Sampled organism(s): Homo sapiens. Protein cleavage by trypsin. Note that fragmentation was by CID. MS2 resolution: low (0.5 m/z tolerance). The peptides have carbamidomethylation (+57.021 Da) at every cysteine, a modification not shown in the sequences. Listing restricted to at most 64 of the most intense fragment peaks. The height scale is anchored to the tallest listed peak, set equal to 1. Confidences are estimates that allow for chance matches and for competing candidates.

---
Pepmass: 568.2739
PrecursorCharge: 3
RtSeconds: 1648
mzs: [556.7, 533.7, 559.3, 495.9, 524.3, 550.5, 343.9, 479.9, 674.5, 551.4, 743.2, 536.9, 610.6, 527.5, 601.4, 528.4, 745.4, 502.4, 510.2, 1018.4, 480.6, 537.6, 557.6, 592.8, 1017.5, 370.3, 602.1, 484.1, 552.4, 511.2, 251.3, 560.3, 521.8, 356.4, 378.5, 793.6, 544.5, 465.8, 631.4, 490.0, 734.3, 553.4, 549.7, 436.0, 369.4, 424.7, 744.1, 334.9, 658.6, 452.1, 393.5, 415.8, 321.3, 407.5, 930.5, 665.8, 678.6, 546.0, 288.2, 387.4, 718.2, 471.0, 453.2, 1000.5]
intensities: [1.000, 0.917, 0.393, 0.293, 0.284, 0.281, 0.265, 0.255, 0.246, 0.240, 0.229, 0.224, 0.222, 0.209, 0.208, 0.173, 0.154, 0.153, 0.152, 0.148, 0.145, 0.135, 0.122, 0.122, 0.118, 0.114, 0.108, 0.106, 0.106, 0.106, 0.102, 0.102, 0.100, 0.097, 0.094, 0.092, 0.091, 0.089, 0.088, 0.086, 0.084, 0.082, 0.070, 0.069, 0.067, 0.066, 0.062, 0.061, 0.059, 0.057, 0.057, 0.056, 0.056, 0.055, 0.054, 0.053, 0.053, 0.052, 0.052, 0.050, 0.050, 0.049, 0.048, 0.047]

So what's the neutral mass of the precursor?
1701.800 Da, from (m/z − 1.00728) × 3.

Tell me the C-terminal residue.
Residue: serine (S).

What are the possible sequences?
HLHNPSSGQNFQHLS - very strong, 99%

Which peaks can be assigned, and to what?
343.9 (b6^2) | 370.3 (b3-H2O) | 387.4 (b7^2) | 415.8 (b8^2) | 465.8 (y8^2) | 479.9 (b9^2) | 495.9 (b13^3) | 502.4 (b4) | 533.7 (b14^3) | 536.9 (b10^2) | 601.4 (y11^2 or b11-H2O^2) | 610.6 (b11^2) | 631.4 (y5) | 674.5 (b12^2) | 743.2 (b13^2) | 745.4 (y6) | 930.5 (y8) | 1000.5 (y9-NH3) | 1017.5 (y9)

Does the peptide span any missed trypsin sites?
No site was missed.